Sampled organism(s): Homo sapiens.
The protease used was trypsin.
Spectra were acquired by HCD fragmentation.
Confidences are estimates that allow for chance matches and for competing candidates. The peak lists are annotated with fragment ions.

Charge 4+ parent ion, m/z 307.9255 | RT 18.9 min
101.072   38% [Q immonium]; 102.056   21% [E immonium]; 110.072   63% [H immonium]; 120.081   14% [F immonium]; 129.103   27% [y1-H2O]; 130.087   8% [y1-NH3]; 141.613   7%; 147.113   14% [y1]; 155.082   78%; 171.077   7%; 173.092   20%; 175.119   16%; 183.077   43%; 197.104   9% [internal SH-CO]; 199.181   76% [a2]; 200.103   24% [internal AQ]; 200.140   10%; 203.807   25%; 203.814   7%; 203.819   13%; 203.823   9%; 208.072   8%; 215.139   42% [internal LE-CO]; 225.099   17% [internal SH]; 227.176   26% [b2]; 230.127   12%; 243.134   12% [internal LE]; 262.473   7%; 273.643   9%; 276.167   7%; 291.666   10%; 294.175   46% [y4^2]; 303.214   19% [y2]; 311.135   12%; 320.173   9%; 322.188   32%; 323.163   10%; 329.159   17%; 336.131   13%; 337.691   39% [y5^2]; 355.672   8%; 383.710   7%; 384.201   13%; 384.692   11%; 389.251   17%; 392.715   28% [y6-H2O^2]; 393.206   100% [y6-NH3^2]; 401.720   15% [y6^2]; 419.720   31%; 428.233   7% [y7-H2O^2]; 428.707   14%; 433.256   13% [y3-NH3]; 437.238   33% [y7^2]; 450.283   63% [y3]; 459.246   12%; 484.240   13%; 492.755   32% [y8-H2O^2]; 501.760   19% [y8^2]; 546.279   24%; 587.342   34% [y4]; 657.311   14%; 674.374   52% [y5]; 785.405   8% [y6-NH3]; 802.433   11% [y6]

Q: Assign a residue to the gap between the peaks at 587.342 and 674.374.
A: Subtraction gives 87.032, which matches the residue mass of serine (S) (87.032).

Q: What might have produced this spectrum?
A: LLEAQSHFRK
Confidence: firm

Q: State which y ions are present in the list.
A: y1, y2, y3, y4, y5, y6, y7 and y8.

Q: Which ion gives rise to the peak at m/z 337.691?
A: m/z 337.691 is due to y5^2, that is, the last 5 residues (SHFRK), charge 2+.

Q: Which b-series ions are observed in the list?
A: b2.